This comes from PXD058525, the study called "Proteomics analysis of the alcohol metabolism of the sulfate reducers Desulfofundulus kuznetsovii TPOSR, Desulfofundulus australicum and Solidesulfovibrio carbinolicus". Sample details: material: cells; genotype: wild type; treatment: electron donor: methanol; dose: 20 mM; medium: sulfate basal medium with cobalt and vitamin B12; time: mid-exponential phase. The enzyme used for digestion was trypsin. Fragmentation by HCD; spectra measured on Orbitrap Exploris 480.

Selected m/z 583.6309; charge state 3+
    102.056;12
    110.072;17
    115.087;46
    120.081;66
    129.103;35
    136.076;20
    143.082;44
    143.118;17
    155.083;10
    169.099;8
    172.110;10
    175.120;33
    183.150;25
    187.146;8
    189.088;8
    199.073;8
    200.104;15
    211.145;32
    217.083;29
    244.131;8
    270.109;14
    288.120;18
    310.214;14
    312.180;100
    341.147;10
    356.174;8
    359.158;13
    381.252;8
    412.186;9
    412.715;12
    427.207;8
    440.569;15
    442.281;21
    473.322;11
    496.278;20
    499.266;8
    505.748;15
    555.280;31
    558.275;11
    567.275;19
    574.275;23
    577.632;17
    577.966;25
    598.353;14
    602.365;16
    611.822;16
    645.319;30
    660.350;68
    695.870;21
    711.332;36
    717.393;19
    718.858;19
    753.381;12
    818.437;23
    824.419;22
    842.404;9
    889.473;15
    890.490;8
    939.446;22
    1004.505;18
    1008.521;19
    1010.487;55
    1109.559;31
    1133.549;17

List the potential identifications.
AATDAPLVADIHFDHR
Estimated confidence: very strong, 99%

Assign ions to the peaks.
imm. H	110.072
a2	115.087
imm. F	120.081
b2	143.082
int. AP	169.099
y1	175.120
int. PL-CO	183.150
int. TD-CO	189.088
int. TD-H2O	199.073
int. PL	211.145
int. TD	217.083
b3	244.131
int. ATD-H2O	270.109
int. ATD	288.120
int. PLV	310.214
y2	312.180
b4-H2O	341.147
y5 2+	356.174
b4	359.158
int. APLV	381.252
b5-H2O	412.186
y6 2+	412.715
y3	427.207
int. PLVAD	496.278
y8 2+	505.748
y9 2+	555.280
y4	574.275
precursor-H2O 3+	577.632
precursor-H2O 3+ isotope	577.966
y10 2+	611.822
y11 2+	660.350
y12 2+	695.870
y5	711.332
y13 2+	753.381
y6	824.419
y7	939.446
y8	1010.487
y9	1109.559

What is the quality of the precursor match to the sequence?
Calculated m/z: 583.6287; error: +3.8 ppm.